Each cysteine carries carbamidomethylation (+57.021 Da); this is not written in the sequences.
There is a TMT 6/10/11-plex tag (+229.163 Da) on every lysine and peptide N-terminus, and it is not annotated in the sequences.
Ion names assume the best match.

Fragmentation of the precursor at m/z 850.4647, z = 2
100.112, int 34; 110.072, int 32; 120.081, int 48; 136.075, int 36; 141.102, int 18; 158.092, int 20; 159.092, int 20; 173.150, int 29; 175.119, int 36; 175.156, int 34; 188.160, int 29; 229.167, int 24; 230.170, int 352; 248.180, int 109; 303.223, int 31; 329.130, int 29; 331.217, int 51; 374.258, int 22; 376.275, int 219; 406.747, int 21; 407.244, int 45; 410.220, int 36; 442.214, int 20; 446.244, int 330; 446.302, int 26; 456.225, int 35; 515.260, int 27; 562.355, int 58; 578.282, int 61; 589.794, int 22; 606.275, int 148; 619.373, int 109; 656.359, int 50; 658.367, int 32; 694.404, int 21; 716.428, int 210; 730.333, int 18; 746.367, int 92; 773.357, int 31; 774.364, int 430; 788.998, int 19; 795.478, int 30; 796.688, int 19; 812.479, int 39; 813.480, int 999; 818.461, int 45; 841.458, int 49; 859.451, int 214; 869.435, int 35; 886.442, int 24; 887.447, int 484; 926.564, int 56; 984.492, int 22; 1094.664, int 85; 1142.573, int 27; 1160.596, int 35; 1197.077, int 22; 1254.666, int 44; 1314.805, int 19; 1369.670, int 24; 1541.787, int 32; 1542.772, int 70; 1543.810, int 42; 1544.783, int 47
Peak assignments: W immonium = 159.092, cleaved tag = 230.170, a1 = 303.223, b1 = 331.217, y1 = 376.275, y5^2 = 407.244, int. CPAL = 442.214, b2 = 446.244, y2 = 562.355, a3 = 578.282, b3 = 606.275, y3 = 619.373, y4 = 716.428, a5 = 746.367, b5 = 774.364, y5 = 813.480, p-18^2 = 841.458, a6 = 859.451, b6-18 = 869.435, b6 = 887.447, y6 = 926.564, b7 = 984.492
Ranking:
#1 TDCPALPPGWK, 99%
Calculated mass: 1698.9169 Da; Matched intensity: 74%; Bonds covered: 9 of 10; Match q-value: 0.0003; Species: Gallus gallus; Neutral mass: 1698.915 Da

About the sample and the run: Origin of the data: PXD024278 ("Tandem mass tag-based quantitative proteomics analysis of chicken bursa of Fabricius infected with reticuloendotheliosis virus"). Sample source (organism): Gallus gallus. Conditions of this sample: strain: specific-pathogen-free chicken; material: bursa of Fabricius; fraction: 5. Proteins were subjected to digestion with trypsin. Recorded with HCD fragmentation (instrument: Q Exactive Plus).